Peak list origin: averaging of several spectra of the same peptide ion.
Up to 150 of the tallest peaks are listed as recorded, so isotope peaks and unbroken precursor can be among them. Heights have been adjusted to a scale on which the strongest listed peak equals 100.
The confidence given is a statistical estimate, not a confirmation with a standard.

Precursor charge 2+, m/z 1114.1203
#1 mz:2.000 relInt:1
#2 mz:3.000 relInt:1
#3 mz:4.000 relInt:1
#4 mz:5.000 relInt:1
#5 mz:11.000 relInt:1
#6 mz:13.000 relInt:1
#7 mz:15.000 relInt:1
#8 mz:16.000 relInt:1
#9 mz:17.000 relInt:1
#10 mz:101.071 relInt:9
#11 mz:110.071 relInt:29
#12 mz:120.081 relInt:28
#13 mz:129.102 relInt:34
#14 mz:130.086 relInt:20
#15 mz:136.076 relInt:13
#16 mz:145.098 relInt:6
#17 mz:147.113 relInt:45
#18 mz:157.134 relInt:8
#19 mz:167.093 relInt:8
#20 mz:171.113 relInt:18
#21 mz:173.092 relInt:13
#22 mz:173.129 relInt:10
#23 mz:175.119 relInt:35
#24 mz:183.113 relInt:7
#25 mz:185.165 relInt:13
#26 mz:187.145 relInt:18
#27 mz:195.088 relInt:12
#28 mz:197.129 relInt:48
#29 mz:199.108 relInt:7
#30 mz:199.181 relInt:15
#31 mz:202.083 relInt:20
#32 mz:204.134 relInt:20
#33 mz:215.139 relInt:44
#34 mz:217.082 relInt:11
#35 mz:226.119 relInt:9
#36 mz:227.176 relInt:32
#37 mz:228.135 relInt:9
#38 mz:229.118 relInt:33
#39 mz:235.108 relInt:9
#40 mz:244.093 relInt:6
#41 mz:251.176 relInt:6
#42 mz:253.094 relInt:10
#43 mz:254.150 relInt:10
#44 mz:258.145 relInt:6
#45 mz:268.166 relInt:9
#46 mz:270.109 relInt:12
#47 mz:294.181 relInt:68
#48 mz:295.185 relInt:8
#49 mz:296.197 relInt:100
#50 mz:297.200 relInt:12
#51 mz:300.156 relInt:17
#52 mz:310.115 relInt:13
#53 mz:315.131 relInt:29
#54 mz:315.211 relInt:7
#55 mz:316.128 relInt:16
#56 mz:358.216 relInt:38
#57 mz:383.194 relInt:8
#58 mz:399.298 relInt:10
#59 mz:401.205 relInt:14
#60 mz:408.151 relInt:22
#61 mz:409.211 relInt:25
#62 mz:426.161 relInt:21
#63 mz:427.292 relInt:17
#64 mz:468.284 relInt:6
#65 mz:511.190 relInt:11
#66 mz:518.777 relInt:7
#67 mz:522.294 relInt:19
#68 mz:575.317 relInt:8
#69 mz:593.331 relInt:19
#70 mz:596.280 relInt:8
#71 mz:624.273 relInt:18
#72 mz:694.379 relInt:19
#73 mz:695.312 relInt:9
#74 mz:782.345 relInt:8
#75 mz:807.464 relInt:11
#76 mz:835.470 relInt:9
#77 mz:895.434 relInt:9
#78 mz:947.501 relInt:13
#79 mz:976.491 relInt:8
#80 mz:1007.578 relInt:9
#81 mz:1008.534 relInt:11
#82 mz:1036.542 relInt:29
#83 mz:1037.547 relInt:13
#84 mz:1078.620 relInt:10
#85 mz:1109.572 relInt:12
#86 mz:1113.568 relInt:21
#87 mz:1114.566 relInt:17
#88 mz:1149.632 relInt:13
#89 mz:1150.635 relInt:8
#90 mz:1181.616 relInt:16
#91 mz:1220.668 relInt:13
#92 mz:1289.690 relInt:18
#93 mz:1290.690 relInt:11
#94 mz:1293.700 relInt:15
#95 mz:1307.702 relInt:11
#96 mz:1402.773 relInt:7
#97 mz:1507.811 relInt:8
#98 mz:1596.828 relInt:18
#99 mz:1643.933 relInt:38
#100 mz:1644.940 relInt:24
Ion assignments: 147.11 = y1 +K | 294.18 = y2 +F | 409.21 = y3 +D | 522.29 = y4 +L | 593.33 = y5 +A | 694.38 = y6 +T | 807.46 = y7 +L | 1007.58 = y9 +SL | 1078.62 = y10 +A | 1507.81 = y14 | 215.14 = b2 +IT | 427.29 = b4 +VL | 835.47 = b8 | 1036.54 = b10 +SN | 518.78 = b10++ | 1149.63 = b11 +I | 575.32 = b11++ | 1220.67 = b12 +A | 1307.70 = b13 +S | 129.10 = y1-H2O | 130.09 = y1-NH3 | 197.13 = b2-H2O | 296.20 = b3-H2O | 1289.69 = b13-H2O | 1402.77 = b14-H2O | 187.15 = a2 | 399.30 = a4 | 145.10 = int TA-CO | 167.09 = int GH-CO | 173.09 = int TA | 195.09 = int GH | 199.18 = int LL-CO | 202.08 = int SN | 227.18 = int LL | 228.14 = int NI | 229.12 = int LD | 253.09 = int HD | 300.16 = int ALD | 310.12 = int GHD | 401.21 = int TALD | 110.07 = imm(H) | 120.08 = imm(F) | 295.19 = y2 M+1 | 297.20 = b3-H2O M+1 | 1037.55 = b10 M+1 | 1150.64 = b11 M+1 | 1290.69 = b13-H2O M+1
Interpretation: ITVLVGHDSNIASLLTALDFK, probability 0.99
Calculated mass: 2226.2260 Da
Intensity explained: 61%
Backbone bonds with an ion: 15 of 20
From protein: Glucose-1-phosphatase (agp, P19926)
Residues: 305-325
Species: Escherichia coli
Stretches of unproven order: I1-T2, V3-L4, V5-H7, S9-N10

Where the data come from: Source species: Escherichia coli. Tandem mass spectra were obtained by HCD.